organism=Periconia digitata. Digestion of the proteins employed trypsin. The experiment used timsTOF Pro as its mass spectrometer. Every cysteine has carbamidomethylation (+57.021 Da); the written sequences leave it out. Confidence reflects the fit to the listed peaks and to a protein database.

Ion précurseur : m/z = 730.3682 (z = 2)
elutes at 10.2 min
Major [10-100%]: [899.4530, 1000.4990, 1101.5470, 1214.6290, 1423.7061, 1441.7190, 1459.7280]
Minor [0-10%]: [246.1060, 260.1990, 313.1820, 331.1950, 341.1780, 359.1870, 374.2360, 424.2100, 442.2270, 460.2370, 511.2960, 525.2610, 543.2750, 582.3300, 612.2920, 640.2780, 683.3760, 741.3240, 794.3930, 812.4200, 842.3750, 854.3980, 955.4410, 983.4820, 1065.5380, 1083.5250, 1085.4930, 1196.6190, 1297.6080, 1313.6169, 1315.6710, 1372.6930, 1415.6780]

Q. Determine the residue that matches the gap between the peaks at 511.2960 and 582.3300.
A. Gap 71.0340: alanine (A), residue mass 71.0371.

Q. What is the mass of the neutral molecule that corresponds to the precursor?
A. Subtract 1.00728 from the m/z and multiply the result by 2: 1458.722 Da.

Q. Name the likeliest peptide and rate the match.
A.
- SGTLTTSETAHNLK | secure

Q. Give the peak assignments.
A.
246.1060  b3
260.1990  y2
331.1950  a4
341.1780  b4-H2O
359.1870  b4
374.2360  y3
442.2270  b5-H2O
460.2370  b5
511.2960  y4
543.2750  b6-H2O
582.3300  y5
683.3760  y6
812.4200  y7
899.4530  y8
983.4820  y9-NH3
1000.4990  y9
1083.5250  y10-H2O
1101.5470  y10
1196.6190  y11-H2O
1214.6290  y11
1313.6169  b13
1315.6710  y12
1372.6930  y13
1459.7280  prec

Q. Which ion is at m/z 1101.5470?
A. Ion: y10. m/z: 1101.5470. Corresponds to the last 10 residues (TTSETAHNLK), charge 1+.

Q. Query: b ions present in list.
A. b3, b4, b5 and b13.

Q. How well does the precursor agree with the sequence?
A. Referenced to the computed m/z of 730.3730, the error is -6.6 ppm.

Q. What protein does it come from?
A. Elongation factor 2 (PDIGIT_LOCUS278, A0A9W4XJB9), residues 466 to 479.